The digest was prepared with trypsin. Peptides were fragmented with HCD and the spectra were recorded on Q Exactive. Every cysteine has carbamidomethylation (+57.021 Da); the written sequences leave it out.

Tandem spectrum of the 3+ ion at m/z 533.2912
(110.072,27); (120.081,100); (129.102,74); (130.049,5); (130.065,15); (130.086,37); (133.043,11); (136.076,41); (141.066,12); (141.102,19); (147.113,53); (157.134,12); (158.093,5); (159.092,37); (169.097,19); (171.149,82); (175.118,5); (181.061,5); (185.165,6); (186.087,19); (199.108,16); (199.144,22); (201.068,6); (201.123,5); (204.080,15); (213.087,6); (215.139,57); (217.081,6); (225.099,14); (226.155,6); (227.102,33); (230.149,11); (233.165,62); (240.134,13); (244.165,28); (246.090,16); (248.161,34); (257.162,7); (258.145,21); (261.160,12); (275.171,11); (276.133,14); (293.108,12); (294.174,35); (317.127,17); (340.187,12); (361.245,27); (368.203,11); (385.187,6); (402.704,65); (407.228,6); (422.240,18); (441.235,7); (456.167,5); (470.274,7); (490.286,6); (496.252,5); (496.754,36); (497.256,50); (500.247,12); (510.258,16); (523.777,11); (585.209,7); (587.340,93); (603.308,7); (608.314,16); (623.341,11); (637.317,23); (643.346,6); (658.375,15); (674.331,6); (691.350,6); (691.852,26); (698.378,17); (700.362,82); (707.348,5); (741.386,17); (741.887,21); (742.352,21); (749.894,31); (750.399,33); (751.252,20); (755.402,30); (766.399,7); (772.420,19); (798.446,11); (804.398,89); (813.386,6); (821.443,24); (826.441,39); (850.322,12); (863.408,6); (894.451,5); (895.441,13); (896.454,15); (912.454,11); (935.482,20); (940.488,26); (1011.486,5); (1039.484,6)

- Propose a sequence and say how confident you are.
  - VVDRIDGANAPELTK - 99%

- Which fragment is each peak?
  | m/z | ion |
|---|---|
| 147.113 | y1 |
| 248.161 | y2 |
| 361.245 | y3 |
| 490.286 | y4 |
| 587.340 | y5 |
| 294.174 | y5++ |
| 658.375 | y6 |
| 772.420 | y7 |
| 700.362 | y13++ |
| 749.894 | y14++ |
| 199.144 | b2 |
| 470.274 | b4 |
| 698.378 | b6 |
| 755.402 | b7 |
| 826.441 | b8 |
| 940.488 | b9 |
| 129.102 | y1-H2O |
| 130.086 | y1-NH3 |
| 230.149 | y2-H2O |
| 691.350 | y13-H2O++ |
| 691.852 | y13-NH3++ |
| 741.386 | y14-NH3++ |
| 497.256 | b10-H2O++ |
| 171.149 | a2 |
| 798.446 | a8 |
| 340.187 | PEL internal |
| 441.235 | PELT internal |
| 500.247 | DRID internal |
| 741.887 | y14-NH3++ M+1 |
| 750.399 | y14++ M+1 |

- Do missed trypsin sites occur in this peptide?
  Yes, 1; the enzyme did not cut after R4.

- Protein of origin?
  Thioredoxin domain-containing protein (NEMVEDRAFT_v1g89807, A7RQK5), residues 64 to 78.

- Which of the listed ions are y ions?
  y1, y2, y3, y4, y5, y6, y7, y13 and y14.

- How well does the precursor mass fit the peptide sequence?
  Error in ppm: +2.9 (calculated m/z 533.2897).